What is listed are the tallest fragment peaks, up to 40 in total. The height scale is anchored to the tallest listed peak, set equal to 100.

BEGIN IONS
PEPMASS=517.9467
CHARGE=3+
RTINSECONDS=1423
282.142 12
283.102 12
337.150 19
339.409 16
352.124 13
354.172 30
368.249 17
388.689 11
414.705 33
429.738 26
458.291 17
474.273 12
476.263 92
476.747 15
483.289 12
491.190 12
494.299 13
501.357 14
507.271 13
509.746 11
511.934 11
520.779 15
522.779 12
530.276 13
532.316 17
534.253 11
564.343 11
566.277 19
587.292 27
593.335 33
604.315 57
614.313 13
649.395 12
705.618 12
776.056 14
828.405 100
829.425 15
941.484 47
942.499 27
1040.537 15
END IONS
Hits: {"QGNVLVISHQAVMR": 0.90}
Modified residues: none
Monoisotopic mass: 1550.8351 Da
Mass error: -10.9 ppm
Explained intensity: 50%
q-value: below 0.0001
Ions assigned:
mz,ion
476.263,y4+
604.315,y5+
828.405,y7+
414.705,y7++
941.484,y8+
520.779,y9++
587.292,y5-NH3+
283.102,b3-NH3+
593.335,b6-H2O+
530.276,b10-NH3++
511.934,parent-H2O+++

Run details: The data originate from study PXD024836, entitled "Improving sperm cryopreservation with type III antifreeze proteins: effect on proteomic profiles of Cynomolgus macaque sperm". The protein sample was treated with trypsin for digestion. The mass spectrometer used for acquisition was timsTOF Pro.